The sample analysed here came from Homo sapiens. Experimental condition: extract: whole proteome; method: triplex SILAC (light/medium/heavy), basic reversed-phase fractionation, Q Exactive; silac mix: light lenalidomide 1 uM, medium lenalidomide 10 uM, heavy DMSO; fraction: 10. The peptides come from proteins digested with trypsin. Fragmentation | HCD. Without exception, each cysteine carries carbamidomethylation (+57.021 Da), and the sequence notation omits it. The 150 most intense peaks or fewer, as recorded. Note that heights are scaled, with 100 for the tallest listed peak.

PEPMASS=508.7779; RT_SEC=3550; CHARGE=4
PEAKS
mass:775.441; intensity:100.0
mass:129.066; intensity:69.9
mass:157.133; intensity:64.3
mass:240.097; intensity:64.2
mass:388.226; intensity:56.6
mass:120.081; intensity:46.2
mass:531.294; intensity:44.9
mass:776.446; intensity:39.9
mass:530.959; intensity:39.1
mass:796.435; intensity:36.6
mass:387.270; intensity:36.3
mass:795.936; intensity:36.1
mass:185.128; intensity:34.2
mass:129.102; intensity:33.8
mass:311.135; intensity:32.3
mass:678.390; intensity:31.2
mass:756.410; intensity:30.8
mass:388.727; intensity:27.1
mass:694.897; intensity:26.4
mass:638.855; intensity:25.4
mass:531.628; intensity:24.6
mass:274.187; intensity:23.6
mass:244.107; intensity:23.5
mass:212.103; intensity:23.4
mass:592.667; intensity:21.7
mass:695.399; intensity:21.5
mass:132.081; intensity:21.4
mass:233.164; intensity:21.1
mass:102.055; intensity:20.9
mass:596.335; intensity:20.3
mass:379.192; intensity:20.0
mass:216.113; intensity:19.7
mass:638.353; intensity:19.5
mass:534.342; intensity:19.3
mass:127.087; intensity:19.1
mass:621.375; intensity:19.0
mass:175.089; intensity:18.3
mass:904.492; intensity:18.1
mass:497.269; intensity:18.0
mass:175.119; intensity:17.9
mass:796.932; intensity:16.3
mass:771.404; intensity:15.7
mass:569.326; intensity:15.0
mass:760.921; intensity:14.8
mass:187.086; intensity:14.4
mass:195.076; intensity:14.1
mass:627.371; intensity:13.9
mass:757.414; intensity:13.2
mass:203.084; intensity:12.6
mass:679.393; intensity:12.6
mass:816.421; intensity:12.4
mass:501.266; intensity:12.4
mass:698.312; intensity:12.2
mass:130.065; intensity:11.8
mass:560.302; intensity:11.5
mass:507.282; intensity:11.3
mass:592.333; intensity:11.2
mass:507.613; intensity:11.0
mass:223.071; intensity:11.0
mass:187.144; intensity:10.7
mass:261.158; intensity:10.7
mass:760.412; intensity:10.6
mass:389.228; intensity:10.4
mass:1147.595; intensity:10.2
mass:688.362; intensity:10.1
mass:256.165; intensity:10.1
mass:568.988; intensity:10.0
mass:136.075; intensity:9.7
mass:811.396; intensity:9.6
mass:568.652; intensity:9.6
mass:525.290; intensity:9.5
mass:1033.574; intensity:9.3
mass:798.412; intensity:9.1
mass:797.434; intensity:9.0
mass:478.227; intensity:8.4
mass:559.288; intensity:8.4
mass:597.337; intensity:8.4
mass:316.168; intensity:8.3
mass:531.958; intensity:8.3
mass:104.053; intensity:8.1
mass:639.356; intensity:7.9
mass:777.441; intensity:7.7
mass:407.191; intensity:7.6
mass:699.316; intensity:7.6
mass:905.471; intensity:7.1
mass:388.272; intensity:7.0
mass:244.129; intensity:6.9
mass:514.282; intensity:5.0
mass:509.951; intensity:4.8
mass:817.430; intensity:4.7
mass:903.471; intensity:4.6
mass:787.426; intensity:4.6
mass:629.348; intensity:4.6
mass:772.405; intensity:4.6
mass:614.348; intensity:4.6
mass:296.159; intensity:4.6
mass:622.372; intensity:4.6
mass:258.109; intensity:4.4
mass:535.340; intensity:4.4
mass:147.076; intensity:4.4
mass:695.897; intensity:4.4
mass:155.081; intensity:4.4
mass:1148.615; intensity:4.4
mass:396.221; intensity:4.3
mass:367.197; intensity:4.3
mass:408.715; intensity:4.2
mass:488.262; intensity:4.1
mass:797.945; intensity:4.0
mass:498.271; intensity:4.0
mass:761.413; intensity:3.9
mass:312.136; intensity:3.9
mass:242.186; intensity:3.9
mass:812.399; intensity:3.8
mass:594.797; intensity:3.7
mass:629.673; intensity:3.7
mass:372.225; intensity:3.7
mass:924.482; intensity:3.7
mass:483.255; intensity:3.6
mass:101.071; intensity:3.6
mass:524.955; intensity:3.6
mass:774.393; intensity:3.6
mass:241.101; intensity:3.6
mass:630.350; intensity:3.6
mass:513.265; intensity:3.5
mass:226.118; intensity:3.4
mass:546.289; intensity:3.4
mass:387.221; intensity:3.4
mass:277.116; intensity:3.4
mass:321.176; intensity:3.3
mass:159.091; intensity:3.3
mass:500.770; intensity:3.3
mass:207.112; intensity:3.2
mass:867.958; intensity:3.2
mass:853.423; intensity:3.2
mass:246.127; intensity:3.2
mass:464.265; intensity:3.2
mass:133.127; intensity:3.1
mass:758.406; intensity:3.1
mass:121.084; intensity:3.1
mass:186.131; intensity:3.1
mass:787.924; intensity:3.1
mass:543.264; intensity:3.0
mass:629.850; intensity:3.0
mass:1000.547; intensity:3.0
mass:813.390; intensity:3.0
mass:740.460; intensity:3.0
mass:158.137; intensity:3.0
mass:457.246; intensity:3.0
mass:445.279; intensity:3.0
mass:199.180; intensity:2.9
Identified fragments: 101.071: imm. Q, 102.055: a1, 104.053: imm. M, 120.081: imm. F, 121.084: imm. F isotope, 127.087: internal-PG-CO, 155.081: internal-PG, 157.133: internal-AI-CO, 158.137: internal-AI-CO isotope, 175.089: internal-AM-CO, 175.119: y1, 185.128: internal-AI, 186.131: internal-AI isotope, 203.084: internal-AM, 233.164: internal-FI-CO, 240.097: b2-H2O, 241.101: b2-H2O isotope, 242.186: internal-LK, 244.129: internal-KD, 256.165: internal-AIA, 258.109: b2, 261.158: internal-FI, 274.187: y2, 311.135: b3-H2O, 312.136: b3-H2O isotope, 316.168: internal-IAM, 372.225: internal-KDK, 387.270: y3, 388.226: y7++, 388.272: y3 isotope, 388.727: y7++ isotope, 389.228: y7++ 2nd isotope, 501.266: internal-KDKE, 513.265: b5, 530.959: y14+++, 531.294: y14+++ isotope, 531.628: y14+++ 2nd isotope, 531.958: y14+++ 3rd isotope, 534.342: y4, 535.340: y4 isotope, 568.652: y15+++, 568.988: y15+++ isotope, 569.326: y15+++ 2nd isotope, 592.333: y16+++, 592.667: y16+++ isotope, 621.375: y5, 629.348: y11-H2O++, 629.850: y11-H2O++ isotope, 630.350: y11-H2O++ 2nd isotope, 638.353: y11++, 638.855: y11++ isotope, 639.356: y11++ 2nd isotope, 678.390: y6, 679.393: y6 isotope, 694.897: y12++, 695.399: y12++ isotope, 695.897: y12++ 2nd isotope, 758.406: y7-NH3, 760.412: y13++, 775.441: y7, 776.446: y7 isotope, 787.426: y14-NH3++, 787.924: y14-NH3++ isotope, 795.936: y14++, 796.435: y14++ isotope, 796.932: y14++ 2nd isotope, 797.434: y14++ 3rd isotope, 904.492: y8, 1147.595: y10
Peptide call: EQAIAMLKDKEPGSFIVR (confident, 99%)
Modifications: none | Chemical formula: C90H150N24O27S | Error: +0.1 ppm | Intensity explained: 64% | Organism: Homo sapiens | Observed mass: 2031.082 Da | Stretches of unproven order: E1-Q2, D9-K10